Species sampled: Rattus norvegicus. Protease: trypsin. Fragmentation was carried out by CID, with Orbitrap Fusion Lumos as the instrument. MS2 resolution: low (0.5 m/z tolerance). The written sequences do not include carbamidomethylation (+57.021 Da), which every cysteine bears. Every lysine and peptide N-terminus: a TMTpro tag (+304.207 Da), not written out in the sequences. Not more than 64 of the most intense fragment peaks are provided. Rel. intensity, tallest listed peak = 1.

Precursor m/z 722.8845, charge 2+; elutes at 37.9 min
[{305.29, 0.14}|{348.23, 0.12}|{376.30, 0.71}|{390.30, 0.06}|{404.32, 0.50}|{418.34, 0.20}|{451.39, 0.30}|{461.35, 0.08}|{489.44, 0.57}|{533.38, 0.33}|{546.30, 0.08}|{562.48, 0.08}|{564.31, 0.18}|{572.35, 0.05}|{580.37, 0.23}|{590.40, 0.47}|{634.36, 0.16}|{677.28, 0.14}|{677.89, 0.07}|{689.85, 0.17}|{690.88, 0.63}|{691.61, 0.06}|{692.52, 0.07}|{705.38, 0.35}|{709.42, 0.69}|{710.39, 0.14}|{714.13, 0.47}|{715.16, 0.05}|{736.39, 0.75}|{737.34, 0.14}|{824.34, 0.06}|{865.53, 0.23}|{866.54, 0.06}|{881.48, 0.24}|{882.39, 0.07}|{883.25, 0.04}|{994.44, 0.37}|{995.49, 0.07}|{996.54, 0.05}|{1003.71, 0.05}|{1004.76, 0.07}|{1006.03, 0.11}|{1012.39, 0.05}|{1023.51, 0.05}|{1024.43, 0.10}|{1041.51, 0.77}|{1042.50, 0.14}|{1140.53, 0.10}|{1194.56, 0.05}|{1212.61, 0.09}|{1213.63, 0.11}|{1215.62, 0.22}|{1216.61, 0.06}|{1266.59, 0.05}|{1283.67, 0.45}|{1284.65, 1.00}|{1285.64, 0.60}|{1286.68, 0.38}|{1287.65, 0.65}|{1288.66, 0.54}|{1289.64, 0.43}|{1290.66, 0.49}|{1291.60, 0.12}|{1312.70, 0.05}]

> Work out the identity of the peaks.
m/z 451.39: y1
m/z 580.37: y2
m/z 709.42: y3
m/z 824.34: y4
m/z 881.48: y5
m/z 1041.51: y6
m/z 404.32: b1
m/z 564.31: b2
m/z 736.39: b4
m/z 865.53: b5
m/z 994.44: b6
m/z 692.52: y3-NH3
m/z 1023.51: y6-H2O
m/z 1024.43: y6-NH3
m/z 546.30: b2-H2O
m/z 376.30: a1
m/z 714.13: precursor-H2O^2
m/z 710.39: y3 iso1
m/z 737.34: b4 iso1
m/z 866.54: b5 iso1
m/z 882.39: y5 iso1
m/z 995.49: b6 iso1
m/z 1042.50: y6 iso1

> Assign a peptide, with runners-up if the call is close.
VCGDEEK
Match probability: 99%
Runners-up: none

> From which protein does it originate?
Insulin-like growth factor 1 receptor (Igf1r, P24062), residues 331 to 337.

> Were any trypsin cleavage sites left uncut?
No, none.

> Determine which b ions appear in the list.
b1, b2, b4, b5 and b6.

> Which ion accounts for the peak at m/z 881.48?
m/z 881.48 represents y5, namely the last 5 residues (GDEEK), charge 1+.